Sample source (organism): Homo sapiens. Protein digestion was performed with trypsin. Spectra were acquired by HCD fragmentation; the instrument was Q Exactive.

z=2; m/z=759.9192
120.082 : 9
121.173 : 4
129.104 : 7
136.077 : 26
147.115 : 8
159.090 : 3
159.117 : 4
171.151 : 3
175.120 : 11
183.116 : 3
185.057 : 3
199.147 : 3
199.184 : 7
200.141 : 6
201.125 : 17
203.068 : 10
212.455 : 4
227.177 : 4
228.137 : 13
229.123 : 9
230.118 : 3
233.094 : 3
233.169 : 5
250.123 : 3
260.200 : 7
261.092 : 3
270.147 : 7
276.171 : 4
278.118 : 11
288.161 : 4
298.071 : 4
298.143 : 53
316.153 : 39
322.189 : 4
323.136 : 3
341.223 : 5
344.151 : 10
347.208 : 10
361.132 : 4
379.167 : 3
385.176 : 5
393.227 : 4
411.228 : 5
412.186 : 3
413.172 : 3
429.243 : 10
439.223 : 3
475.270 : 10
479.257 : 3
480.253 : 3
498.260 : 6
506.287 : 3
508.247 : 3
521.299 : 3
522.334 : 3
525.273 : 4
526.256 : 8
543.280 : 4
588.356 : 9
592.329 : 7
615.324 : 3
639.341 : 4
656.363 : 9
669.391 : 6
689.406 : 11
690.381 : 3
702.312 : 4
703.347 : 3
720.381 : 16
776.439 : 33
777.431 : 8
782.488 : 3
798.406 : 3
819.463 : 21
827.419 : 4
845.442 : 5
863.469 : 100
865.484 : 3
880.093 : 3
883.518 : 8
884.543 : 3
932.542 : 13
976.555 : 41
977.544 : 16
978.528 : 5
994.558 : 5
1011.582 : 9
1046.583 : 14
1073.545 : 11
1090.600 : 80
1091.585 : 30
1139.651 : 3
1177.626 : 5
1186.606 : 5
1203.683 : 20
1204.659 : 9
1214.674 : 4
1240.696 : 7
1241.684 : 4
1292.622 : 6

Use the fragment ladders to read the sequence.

The 2+ precursor at m/z 759.9192 corresponds to a neutral mass of 1517.824 Da.

y series (read from the C-terminus; start 19.018, water plus a proton):
y1 175.120: +156.102 = R
y2 276.171: +101.051 = T
y3 347.208: +71.037 = A
y4 475.270: +128.062 = Q
y5 588.356: +113.086 = L/I
y6 689.406: +101.050 = T
y7 776.439: +87.033 = S
y8 863.469: +87.030 = S
y9 976.555: +113.086 = L/I
y10 1090.600: +114.045 = N
y11 1203.683: +113.083 = L/I
Step from the final y ion to the whole peptide (MH+): 315.15 = a stretch that the mass alone does not identify

b ladder (N-terminus first), start = proton (1.007):
b2 203.068: +202.061 = possibly A + M, or D + S (order not shown)
b3 316.153: +113.085 = L/I
b4 429.243: +113.090 = L/I
b5 543.280: +114.037 = N
b6 656.363: +113.083 = L/I

What the steps support is [202.061 Da]LLNLSSTLQATR; they leave the rest open. L is written for L/I.

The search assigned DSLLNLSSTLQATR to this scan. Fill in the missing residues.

Gap 202.061 -> DS (202.059)
Peptide mass: 1517.805 Da (calculated).

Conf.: very high, 99%
Interpreted peaks: 175.120 = y1 | 276.171 = y2 | 347.208 = y3 | 475.270 = y4 | 588.356 = y5 | 689.406 = y6 | 776.439 = y7 | 863.469 = y8 | 976.555 = y9 | 1090.600 = y10 | 1203.683 = y11 | 203.068 = b2 | 316.153 = b3 | 429.243 = b4 | 543.280 = b5 | 656.363 = b6 | 185.057 = b2-H2O | 298.143 = b3-H2O | 411.228 = b4-H2O | 525.273 = b5-H2O | 526.256 = b5-NH3 | 639.341 = b6-NH3 | 288.161 = a3 | 183.116 = int. SL-H2O | 199.184 = int. LL-CO | 200.141 = int. LN-CO | 201.125 = int. SL | 227.177 = int. LL | 228.137 = int. LN | 341.223 = int. LLN